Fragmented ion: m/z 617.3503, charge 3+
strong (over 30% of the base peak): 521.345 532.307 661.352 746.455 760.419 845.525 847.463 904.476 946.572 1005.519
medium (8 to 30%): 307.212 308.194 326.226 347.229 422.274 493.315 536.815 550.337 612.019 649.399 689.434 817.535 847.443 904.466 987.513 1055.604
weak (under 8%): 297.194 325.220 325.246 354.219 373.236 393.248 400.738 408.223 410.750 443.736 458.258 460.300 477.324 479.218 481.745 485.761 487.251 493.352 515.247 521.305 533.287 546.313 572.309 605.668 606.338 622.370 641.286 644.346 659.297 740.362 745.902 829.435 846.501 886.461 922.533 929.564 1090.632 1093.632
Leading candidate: KPVPVPAGVTGSVEGQTVK
Match probability: 0.99
Modified residues: none
Calculated mass: 1849.0309 Da
Cleavages seen: 12 of 18
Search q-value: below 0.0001
Protein match: Large ribosomal subunit protein uL6 (rplF, Q57CS3)
Protein positions: 7-25
Protein's organism: Brucella abortus
Precursor neutral mass: 1849.029 Da
Peak assignments:
m/z 307.21: b3-H2O
m/z 308.19: b3-NH3
m/z 325.22: b3
m/z 347.23: y3
m/z 393.25: internal PVPV
m/z 422.27: b4
m/z 443.74: y9-H2O++
m/z 458.26: y4-NH3
m/z 493.35: a5
m/z 521.31: internal PVPAGV
m/z 521.35: b5
m/z 532.31: y5
m/z 536.82: b12-H2O++
m/z 572.31: y12-H2O++
m/z 661.35: y6
m/z 689.43: b7
m/z 746.46: b8
m/z 760.42: y7
m/z 829.44: y8-H2O
m/z 845.53: b9
m/z 847.44: y8
m/z 886.46: y9-H2O
m/z 904.48: y9
m/z 946.57: b10
m/z 987.51: y10-H2O
m/z 1005.52: y10
m/z 1090.63: b12

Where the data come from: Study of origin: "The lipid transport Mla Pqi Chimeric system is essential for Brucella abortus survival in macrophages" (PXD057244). Sample organism: Brucella abortus. Sample details: material: cell lysate; extract: Strep-tag affinity pull-down of MpcA (MagStrep XT beads). The digesting enzyme was trypsin. For these measurements the instrument was timsTOF Pro.